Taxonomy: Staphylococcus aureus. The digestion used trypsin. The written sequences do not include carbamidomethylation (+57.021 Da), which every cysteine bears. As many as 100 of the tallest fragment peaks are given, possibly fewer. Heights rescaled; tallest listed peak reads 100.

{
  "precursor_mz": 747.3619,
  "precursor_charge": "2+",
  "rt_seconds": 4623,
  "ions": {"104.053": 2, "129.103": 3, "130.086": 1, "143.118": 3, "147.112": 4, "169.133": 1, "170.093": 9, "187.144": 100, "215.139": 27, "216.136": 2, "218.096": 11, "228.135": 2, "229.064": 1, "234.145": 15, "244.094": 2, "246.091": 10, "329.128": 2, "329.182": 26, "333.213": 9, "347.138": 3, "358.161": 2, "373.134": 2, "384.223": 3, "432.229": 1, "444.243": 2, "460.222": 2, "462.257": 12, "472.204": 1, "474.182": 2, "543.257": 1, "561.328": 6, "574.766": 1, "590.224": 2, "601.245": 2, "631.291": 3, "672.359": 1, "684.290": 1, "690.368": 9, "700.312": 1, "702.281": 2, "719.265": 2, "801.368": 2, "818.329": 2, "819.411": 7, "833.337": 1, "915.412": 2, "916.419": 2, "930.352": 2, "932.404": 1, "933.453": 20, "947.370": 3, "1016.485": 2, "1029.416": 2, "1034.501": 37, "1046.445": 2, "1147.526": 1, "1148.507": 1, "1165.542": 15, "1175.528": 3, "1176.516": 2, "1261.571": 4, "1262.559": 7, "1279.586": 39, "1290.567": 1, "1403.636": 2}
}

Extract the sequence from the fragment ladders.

Precursor record: m/z 747.3619 | charge 2+ | neutral mass 1492.709 Da.

y series read C-terminus first; origin at water plus a proton (19.018):
y1 147.112: +128.094 = K
y2 234.145: +87.033 = S
y3 333.213: +99.068 = V
y4 462.257: +129.044 = E
y5 561.328: +99.071 = V
y6 690.368: +129.040 = E
y7 819.411: +129.043 = E
y8 933.453: +114.042 = N
y9 1034.501: +101.048 = T
y10 1165.542: +131.041 = M
y11 1279.586: +114.044 = N
Beyond the last y ion, up to the whole peptide (MH+): 214.13 = possibly L/I + T

b-ion series, N-terminus onward, starting at 1.007 (a proton):
b2 215.139: +214.132 = possibly L/I + T
b3 329.182: +114.043 = N
b4 460.222: +131.040 = M

Putting the steps together: [gap 214.132]NMTNEEVEVSK. This is not a full sequence.

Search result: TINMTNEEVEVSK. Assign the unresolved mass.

TI weighs 214.132, for the gap of 214.132.
The peptide's calculated mass is 1492.708 Da.

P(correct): 99%
Annotation: immonium M 104.053; y1-18 129.103; y1-17 130.086; y1 147.112; a2 187.144; b2 215.139; y2-18 216.136; int NM-28 218.096; int IN 228.135; y2 234.145; int NE 244.094; int NM 246.091; int NMT-18 329.128; b3 329.182; y3 333.213; int NMT 347.138; int EEV 358.161; int NEE 373.134; a4 432.229; y4-18 444.243; b4 460.222; y4 462.257; int NEEV 472.204; int TNEE 474.182; b5-18 543.257; y5 561.328; y10-17(2+) 574.766; y11-18(2+) 631.291; y6-18 672.359; y6 690.368; y7 819.411; y8-17 916.419; y8 933.453; y9-18 1016.485; y9 1034.501; y10-18 1147.526; y10-17 1148.507; y10 1165.542; y11-18 1261.571; y11-17 1262.559; y11 1279.586